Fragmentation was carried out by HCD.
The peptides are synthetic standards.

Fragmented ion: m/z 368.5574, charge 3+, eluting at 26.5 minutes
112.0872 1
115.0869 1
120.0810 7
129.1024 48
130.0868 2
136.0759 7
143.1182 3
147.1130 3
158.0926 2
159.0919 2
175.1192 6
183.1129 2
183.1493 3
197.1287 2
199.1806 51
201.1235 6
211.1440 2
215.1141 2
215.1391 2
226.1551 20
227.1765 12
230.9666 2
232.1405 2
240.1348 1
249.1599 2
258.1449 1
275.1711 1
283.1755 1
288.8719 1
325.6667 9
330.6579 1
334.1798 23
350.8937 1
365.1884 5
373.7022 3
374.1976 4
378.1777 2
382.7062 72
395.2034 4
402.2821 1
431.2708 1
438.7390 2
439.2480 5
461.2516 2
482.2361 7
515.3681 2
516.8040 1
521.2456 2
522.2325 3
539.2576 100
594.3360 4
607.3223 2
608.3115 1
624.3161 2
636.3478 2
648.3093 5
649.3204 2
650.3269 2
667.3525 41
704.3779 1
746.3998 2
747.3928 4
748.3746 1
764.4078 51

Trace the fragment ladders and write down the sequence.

The precursor at m/z 368.5574 with charge 3+ has a neutral mass of 1102.650 Da.

Start at 19.018 (water plus a proton) and follow the y series from the C-terminus:
y1 175.1192: +156.1014 = R
y2 232.1405: +57.0213 = G
y3 395.2034: +163.0629 = Y
y4 482.2361: +87.0327 = S
y5 539.2576: +57.0215 = G
y6 667.3525: +128.0949 = K
y7 764.4078: +97.0553 = P
Final y -> MH+: 339.25 = a stretch of undetermined residues

These singly charged ions give only part of the sequence: [gap 339.25]PKGSYGR.

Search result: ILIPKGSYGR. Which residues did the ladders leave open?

- ILI: calculated 339.252, observed 339.25
Whole peptide: calculated 1102.650 Da, measured 1102.650.

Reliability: secure, 99%
Annotated peaks:
112.0872	R-NH3 immonium
136.0759	Y immonium
158.0926	y1-NH3
175.1192	y1
183.1493	IP-CO internal
199.1806	a2
211.1440	IP internal
215.1141	y2-NH3
226.1551	PK internal
227.1765	b2
232.1405	y2
283.1755	PKG internal
325.6667	y6-NH3²⁺
334.1798	y6²⁺
373.7022	y7-H2O²⁺
378.1777	y3-NH3
382.7062	y7²⁺
395.2034	y3
439.2480	y8²⁺
482.2361	y4
521.2456	y5-H2O
522.2325	y5-NH3
539.2576	y5
650.3269	y6-NH3
667.3525	y6
746.3998	y7-H2O
764.4078	y7